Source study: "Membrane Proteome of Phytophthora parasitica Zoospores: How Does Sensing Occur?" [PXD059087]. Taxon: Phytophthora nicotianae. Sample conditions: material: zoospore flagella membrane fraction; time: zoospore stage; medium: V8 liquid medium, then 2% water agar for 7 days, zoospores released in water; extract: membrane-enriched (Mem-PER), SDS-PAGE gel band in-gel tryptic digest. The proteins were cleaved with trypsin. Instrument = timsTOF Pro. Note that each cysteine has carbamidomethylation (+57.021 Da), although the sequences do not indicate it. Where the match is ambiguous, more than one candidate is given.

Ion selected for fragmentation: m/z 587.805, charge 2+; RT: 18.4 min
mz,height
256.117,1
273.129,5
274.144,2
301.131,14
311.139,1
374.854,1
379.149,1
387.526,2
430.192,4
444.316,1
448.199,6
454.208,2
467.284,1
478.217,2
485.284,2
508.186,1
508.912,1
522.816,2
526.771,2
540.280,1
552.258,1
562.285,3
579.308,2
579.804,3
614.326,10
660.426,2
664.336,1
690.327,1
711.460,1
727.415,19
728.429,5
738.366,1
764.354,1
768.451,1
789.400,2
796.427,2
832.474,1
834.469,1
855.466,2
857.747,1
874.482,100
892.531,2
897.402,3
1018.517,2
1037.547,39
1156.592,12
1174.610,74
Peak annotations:
  485.28 y4+
  614.33 y5+ +E
  727.42 y6+ +I
  874.48 y7+ +F
  1037.55 y8+ +Y
  301.13 b2+ +HY
  448.20 b3+ +F
  690.33 b5+ +IE
  789.40 b6+ +V
  430.19 b3-H2O+
  1174.61 parent+
  311.14 internal YF
Top hit: HYFIEVNPR
Estimated confidence: 0.99
Other candidates: none in contention
Modified residues: none
Molecular formula: C55H79N15O14
Theoretical neutral mass: 1173.5931 Da
Order not shown by the fragments: N7-R9